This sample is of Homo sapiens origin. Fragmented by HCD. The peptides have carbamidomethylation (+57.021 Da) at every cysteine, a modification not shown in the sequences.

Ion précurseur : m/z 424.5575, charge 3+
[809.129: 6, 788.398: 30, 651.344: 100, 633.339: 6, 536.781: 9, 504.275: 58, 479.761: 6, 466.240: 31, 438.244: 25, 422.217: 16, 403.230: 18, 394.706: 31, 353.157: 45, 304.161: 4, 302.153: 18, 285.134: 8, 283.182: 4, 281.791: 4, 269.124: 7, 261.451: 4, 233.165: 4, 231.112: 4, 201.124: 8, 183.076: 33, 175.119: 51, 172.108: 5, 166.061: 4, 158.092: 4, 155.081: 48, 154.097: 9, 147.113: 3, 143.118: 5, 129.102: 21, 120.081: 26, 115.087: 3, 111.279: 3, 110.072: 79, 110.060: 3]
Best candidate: QAGGGIHFTVER (probable)
Modified residues: none
Chemical formula: C55H86N18O17
Calculated mass: 1270.6418 Da
Precursor error: +6.9 ppm
Backbone bonds with an ion: 8 of 11
Protein's organism: Homo sapiens
Fragment matches:
[809.129: 6 <n/a>, 788.398: 30 <y6>, 651.344: 100 <y5>, 633.339: 6 <y5-18>, 536.781: 9 <y10^2>, 504.275: 58 <y4>, 479.761: 6 <y8^2>, 466.240: 31 <b6-18>, 438.244: 25 <n/a>, 422.217: 16 <n/a>, 403.230: 18 <y3>, 394.706: 31 <y6^2>, 353.157: 45 <b5-18>, 304.161: 4 <y2>, 302.153: 18 <b7-18^2>, 285.134: 8 <internal HF>, 283.182: 4 <n/a>, 281.791: 4 <n/a>, 269.124: 7 <n/a>, 261.451: 4 <n/a>, 233.165: 4 <n/a>, 231.112: 4 <n/a>, 201.124: 8 <internal TV>, 183.076: 33 <b2-17>, 175.119: 51 <y1>, 172.108: 5 <a2>, 166.061: 4 <n/a>, 158.092: 4 <y1-17>, 155.081: 48 <n/a>, 154.097: 9 <n/a>, 147.113: 3 <n/a>, 143.118: 5 <n/a>, 129.102: 21 <n/a>, 120.081: 26 <imm F>, 115.087: 3 <n/a>, 111.279: 3 <n/a>, 110.072: 79 <imm H>, 110.060: 3 <n/a>]